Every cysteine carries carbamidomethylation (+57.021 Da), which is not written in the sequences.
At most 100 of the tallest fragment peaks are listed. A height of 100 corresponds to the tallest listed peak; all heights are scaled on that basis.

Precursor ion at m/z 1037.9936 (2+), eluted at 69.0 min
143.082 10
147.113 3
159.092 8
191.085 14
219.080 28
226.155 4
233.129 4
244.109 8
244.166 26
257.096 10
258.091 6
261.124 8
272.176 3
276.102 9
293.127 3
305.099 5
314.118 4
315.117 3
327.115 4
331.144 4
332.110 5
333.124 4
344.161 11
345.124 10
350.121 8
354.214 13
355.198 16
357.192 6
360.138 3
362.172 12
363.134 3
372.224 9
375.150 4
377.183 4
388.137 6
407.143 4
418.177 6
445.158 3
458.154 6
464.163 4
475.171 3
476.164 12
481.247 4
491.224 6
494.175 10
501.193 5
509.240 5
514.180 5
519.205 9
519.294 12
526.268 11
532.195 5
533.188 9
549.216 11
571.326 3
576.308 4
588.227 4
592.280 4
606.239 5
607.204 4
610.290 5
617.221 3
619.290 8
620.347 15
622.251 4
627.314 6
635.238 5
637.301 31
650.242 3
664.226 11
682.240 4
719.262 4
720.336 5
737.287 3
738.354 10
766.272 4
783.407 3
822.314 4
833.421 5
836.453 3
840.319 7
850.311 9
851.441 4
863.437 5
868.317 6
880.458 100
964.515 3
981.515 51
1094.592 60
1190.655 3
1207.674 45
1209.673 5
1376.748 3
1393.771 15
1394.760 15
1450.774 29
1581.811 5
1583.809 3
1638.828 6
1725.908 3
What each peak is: 147.113 [y1]; 244.166 [y2]; 372.224 [y3]; 519.294 [y4]; 620.347 [y5]; 783.407 [y6]; 880.458 [y7]; 981.515 [y8]; 1094.592 [y9]; 1207.674 [y10]; 1450.774 [y12]; 1581.811 [y13]; 1638.828 [y14]; 863.437 [y15^2]; 219.080 [b2]; 350.121 [b3]; 494.175 [b5]; 682.240 [b7]; 868.317 [b8]; 226.155 [y2-18]; 354.214 [y3-18]; 355.198 [y3-17]; 1190.655 [y10-17]; 332.110 [b3-18]; 476.164 [b5-18]; 607.204 [b6-18]; 664.226 [b7-18]; 850.311 [b8-18]; 191.085 [a2]; 840.319 [a8]; 233.129 [int PY-28]; 244.109 [int GW]; 258.091 [int MSG-18]; 261.124 [int PY]; 276.102 [int MSG]; 333.124 [int SGMG]; 344.161 [int TPY-18]; 357.192 [int GWI]; 362.172 [int TPY]; 375.150 [int MGW]; 377.183 [int TFQ]; 407.143 [int MMSG]; 509.240 [int PYTF]; 637.301 [int PYTFQ]; 159.092 [Imm-W]
Leading candidate: SMMSGMGWILTPYTFQPK (0.99)
Error: +0.0 ppm
Explained intensity: 68%
Bonds covered: 16 of 17
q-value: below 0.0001
Order not shown by the fragments: S1-M2

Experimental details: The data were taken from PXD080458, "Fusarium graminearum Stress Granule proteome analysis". The sample was sourced from Fusarium graminearum. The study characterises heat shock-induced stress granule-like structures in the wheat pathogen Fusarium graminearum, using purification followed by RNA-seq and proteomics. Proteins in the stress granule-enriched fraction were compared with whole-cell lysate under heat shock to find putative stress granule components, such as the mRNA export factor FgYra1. Sample details: extract: stress granule-enriched fraction. Proteins were subjected to digestion with trypsin. MS/MS acquired on Q Exactive.